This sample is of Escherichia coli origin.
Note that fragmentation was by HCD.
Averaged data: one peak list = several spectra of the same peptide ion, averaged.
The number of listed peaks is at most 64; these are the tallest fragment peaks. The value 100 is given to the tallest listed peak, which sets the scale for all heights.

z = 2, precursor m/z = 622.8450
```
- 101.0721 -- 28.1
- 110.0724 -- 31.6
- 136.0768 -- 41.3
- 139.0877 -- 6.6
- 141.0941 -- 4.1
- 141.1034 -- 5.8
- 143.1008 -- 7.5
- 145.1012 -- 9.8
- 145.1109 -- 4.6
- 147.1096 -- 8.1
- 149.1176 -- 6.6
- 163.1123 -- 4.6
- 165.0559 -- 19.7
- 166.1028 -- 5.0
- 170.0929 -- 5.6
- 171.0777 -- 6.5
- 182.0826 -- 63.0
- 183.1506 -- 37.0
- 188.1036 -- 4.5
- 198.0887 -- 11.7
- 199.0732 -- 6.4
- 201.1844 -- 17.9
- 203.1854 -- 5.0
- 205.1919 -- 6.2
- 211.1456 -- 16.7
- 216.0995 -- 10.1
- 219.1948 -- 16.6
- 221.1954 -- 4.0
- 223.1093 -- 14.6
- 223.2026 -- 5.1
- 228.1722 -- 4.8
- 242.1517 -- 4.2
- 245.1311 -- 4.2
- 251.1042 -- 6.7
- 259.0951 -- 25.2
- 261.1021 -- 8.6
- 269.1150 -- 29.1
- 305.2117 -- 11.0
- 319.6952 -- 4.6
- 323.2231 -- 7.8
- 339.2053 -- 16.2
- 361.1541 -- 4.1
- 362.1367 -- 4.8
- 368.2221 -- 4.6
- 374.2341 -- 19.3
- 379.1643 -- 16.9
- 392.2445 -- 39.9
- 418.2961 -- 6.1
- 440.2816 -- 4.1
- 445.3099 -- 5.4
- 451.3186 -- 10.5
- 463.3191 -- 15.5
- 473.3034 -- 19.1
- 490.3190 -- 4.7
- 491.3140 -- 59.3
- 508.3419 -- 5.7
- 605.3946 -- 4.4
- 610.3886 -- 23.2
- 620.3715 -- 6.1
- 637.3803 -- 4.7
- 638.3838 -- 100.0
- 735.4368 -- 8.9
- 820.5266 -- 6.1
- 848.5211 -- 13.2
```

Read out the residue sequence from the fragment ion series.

The precursor ion at m/z 622.8450 carries charge 2+, so its neutral mass is 1243.675 Da.

b fragments, read from the N-terminus, starting with one proton (1.007):
b1 392.2445: +391.2372 = S with the terminal +304.21
b2 491.3140: +99.0695 = V
b3 638.3838: +147.0698 = F
b4 735.4368: +97.0530 = P
b5 848.5211: +113.0843 = L/I
Spacing between the final b ion and MH+ minus water: 378.15 = a stretch that the mass alone does not identify

What the steps support is (+304.21)-SVFPL(378.15 Da); they leave the rest open. Each L may be isoleucine.

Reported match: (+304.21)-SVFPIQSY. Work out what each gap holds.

378.15 Da is QSY, whose residues add up to 378.154.
Calculated mass 1243.676 Da; observed 1243.675 Da.

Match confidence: very high
Matched peaks: 638.3838 b3, 182.0826 y1, 491.3140 b2, 136.0768 Y immonium, 392.2445 b1, 183.1506 internal-PI-CO, 269.1150 y2, 101.0721 Q immonium, 610.3886 a3, 473.3034 b2-H2O, 379.1643 y3-H2O, 211.1456 internal-PI, 339.2053 internal-PIQ, 463.3191 a2, 848.5211 b5, 198.0887 internal-QS-H2O, 305.2117 cleaved tag, 216.0995 internal-QS, 735.4368 b4, 251.1042 y2-H2O, 820.5266 a5, 620.3715 b3-H2O, 188.1036 internal-QS-CO, 245.1311 internal-FP, 242.1517 internal-IQ